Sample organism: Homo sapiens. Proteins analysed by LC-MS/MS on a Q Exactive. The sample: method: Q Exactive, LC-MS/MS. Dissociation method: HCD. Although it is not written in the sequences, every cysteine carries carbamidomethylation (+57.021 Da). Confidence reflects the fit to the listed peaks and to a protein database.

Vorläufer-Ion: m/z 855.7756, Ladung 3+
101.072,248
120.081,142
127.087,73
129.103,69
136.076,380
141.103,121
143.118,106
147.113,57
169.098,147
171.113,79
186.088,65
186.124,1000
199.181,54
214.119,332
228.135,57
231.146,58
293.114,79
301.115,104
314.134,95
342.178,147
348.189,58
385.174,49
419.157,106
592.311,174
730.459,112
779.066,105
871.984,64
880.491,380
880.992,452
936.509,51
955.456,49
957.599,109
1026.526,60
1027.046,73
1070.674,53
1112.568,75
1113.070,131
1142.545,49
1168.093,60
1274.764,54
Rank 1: NVQGDYEPTDATGFININSLRLK 0.90
PTMs: none | Molecular formula: C112H177N31O38 | Precursor error: +7.0 ppm | Explained intensity: 74% | Backbone bonds with an ion: 7 of 22 | Taxon: Homo sapiens | Stretches of unproven order: N1-V2, G4-E7, P8-T12, G13-F14, I15-I17, N18-L22
Annotated peaks: Imm-Q 101.072, Imm-F 120.081, y1-H2O 129.103, Imm-Y 136.076, y1 147.113, internal QG 186.088, a2 186.124, b2 214.119, internal VQ 228.135, internal YE 293.114, internal QGD 301.115, internal PTD 314.134, b3 342.178, internal PTDA 385.174, y6 730.459, y16-NH3^2+ 871.984, y16^2+ 880.491, y16^2+ isotope 880.992, y9 1070.674, y20^2+ 1112.568, y20^2+ isotope 1113.070, y21-NH3^2+ 1168.093, y11 1274.764